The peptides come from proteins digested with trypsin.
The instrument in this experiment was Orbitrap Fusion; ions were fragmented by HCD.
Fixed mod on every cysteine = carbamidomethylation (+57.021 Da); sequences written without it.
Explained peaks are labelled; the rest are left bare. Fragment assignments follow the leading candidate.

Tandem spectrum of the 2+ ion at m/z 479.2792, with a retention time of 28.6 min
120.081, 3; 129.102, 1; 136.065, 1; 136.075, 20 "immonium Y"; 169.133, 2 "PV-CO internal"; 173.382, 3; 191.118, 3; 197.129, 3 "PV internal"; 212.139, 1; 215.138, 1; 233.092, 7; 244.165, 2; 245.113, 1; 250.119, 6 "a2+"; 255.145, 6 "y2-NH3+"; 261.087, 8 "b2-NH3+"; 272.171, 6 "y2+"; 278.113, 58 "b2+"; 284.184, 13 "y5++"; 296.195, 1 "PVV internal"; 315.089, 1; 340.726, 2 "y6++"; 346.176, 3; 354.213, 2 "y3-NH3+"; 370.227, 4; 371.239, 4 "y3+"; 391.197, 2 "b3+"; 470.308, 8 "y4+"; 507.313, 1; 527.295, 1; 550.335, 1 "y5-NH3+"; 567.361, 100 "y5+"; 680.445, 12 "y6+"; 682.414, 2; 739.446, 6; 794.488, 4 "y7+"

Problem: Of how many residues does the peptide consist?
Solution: It has 8 residues.

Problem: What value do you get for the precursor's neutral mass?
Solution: It is 956.544 Da, since (m/z − 1.00728) × 2 gives that value.

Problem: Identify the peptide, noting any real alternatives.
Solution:
- YNIPVVPR | 99%